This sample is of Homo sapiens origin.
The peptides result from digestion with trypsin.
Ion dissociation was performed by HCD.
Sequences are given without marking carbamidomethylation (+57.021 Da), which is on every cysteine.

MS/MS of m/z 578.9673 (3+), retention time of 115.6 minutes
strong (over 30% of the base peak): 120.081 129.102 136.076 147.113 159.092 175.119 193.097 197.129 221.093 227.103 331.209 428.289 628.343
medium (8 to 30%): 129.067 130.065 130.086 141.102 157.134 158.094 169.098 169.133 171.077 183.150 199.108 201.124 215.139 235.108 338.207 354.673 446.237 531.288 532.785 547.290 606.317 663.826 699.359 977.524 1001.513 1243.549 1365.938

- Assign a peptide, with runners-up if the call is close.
    [Gln->pyro-Glu]-QLLADFSCNKFPAIK | 99%

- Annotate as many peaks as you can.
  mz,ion
120.081,F immonium
129.102,y1-18
428.289,y4
197.129,a2
147.113,y1
130.086,y1-17
532.785,y9^2
338.207,b3
699.359,y12^2
977.524,y8
663.826,y11^2
606.317,y10^2

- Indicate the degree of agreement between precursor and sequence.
  Expected m/z 578.9676; deviation -0.6 ppm.

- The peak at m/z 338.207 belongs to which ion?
  The peak at m/z 338.207 belongs to b3, i.e. the first 3 residues (QLL), charge 1+.